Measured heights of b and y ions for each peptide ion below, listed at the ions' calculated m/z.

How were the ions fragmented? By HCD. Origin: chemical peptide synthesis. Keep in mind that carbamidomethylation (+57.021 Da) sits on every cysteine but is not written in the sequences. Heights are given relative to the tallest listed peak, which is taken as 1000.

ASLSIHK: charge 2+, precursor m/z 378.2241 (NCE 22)
> 147.113|268 <y1+>
> 159.076|540 <b2+>
> 284.172|164 <y2+>
> 299.190|671 <y5++>
> 342.706|858 <y6++>
> 359.193|53 <b4+>
> 397.256|124 <y3+>
> 484.288|923 <y4+>
> 597.372|1000 <y5+>
> 609.336|90 <b6+>
> 684.404|493 <y6+>

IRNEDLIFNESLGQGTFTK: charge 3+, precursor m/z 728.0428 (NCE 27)
> 147.113|73 <y1+>
> 248.160|83 <y2+>
> 277.153|6 <y5++>
> 314.656|16 <b5++>
> 371.198|42 <b6++>
> 395.229|86 <y3+>
> 427.740|43 <b7++>
> 469.751|11 <y9++>
> 496.277|61 <y4+>
> 501.274|43 <b8++>
> 513.278|27 <b4+>
> 553.298|224 <y5+>
> 558.296|46 <b9++>
> 591.293|31 <y11++>
> 622.817|201 <b10++>
> 628.305|191 <b5+>
> 664.828|54 <y12++>
> 666.333|59 <b11++>
> 681.357|111 <y6+>
> 721.370|67 <y13++>
> 738.378|1000 <y7+>
> 741.389|527 <b6+>
> 815.415|14 <b14++>
> 835.425|17 <y15++>
> 851.462|296 <y8+>
> 854.473|947 <b7+>
> 938.494|471 <y9+>
> 1001.541|339 <b8+>
> 1067.537|165 <y10+>
> 1115.584|113 <b9+>
> 1181.580|186 <y11+>
> 1244.627|63 <b10+>
> 1328.648|97 <y12+>
> 1331.659|52 <b11+>
> 1444.743|19 <b12+>
> 1501.765|15 <b13+>

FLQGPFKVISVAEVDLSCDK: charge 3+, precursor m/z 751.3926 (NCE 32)
> 147.113|128 <y1+>
> 261.160|277 <b2+>
> 262.140|89 <y2+>
> 389.218|162 <b3+>
> 409.732|30 <b7++>
> 418.695|28 <y7++>
> 422.170|369 <y3+>
> 446.240|82 <b4+>
> 459.266|69 <b8++>
> 509.202|688 <y4+>
> 518.734|28 <y9++>
> 559.324|116 <b10++>
> 608.858|36 <b11++>
> 622.286|464 <y5+>
> 644.377|54 <b12++>
> 690.361|61 <b6+>
> 708.898|54 <b13++>
> 737.313|1000 <y6+>
> 818.456|115 <b7+>
> 836.382|729 <y7+>
> 903.969|44 <y16++>
> 917.524|354 <b8+>
> 932.480|100 <y17++>
> 965.424|663 <y8+>
> 996.509|80 <y18++>
> 1030.608|175 <b9+>
> 1036.462|683 <y9+>
> 1117.641|185 <b10+>
> 1135.530|97 <y10+>
> 1216.709|100 <b11+>
> 1222.562|310 <y11+>
> 1287.746|48 <b12+>
> 1335.646|67 <y12+>
> 1416.789|68 <b13+>
> 1434.714|29 <y13+>

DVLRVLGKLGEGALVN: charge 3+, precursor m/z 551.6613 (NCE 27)
> 133.061|458 <y1+>
> 215.103|157 <b2+>
> 232.129|52 <y2+>
> 328.187|44 <b3+>
> 484.288|61 <b4+>
> 583.356|96 <b5+>
> 590.856|46 <b11++>
> 619.367|56 <b12++>
> 654.885|405 <b13++>
> 696.440|443 <b6+>
> 711.427|1000 <b14++>
> 753.462|91 <b7+>
> 760.962|420 <b15++>
> 881.557|32 <b8+>
> 994.641|49 <b9+>

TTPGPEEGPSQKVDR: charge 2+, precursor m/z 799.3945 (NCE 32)
> 203.103|25 <b2+>
> 290.146|19 <y2+>
> 389.214|15 <y3+>
> 443.741|3 <y8++>
> 508.262|20 <y9++>
> 517.309|15 <y4+>
> 572.783|9 <y10++>
> 621.310|209 <y11++>
> 645.368|5 <y5+>
> 649.820|151 <y12++>
> 698.347|1000 <y13++>
> 732.400|9 <y6+>
> 748.871|29 <y14++>
> 829.453|70 <y7+>
> 886.474|166 <y8+>
> 1015.517|72 <y9+>
> 1144.559|20 <y10+>
> 1241.612|38 <y11+>
> 1298.634|50 <y12+>
> 1395.686|54 <y13+>